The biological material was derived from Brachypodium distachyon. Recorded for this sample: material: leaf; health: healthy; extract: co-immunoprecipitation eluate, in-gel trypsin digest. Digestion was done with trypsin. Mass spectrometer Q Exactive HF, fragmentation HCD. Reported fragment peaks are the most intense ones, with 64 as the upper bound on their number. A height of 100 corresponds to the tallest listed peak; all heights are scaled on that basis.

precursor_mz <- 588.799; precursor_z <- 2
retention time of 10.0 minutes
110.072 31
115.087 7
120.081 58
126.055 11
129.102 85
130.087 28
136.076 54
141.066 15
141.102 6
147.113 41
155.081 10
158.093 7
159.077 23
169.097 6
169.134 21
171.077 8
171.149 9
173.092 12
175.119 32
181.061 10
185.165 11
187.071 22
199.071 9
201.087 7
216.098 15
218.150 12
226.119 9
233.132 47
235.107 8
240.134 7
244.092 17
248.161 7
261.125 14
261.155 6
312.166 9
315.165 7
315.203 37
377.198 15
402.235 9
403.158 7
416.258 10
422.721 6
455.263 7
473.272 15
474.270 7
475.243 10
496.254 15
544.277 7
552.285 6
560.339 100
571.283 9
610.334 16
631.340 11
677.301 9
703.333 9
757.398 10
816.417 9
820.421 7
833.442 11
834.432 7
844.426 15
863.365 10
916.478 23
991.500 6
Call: M(ox)LGDITQSPAK [0.99]
Mods: oxidation on M1 | Formula: C49H85N13O18S | Calculated mass: 1175.5856 Da | Matched intensity: 28% | Source protein: Carboxypeptidase (LOC100837185, I1I9I9) | Organism: Brachypodium distachyon | Residues the ladder does not order: M1-L2, G3-I5, T6-Q7
Ion assignments: 129.102 y(1)-H2O, 233.132 a(2), 147.113 y(1), 315.203 y(3), 130.087 y(1)-NH3, 916.478 y(9), 261.125 b(2), 218.150 y(2), 631.340 y(6), 402.235 y(4)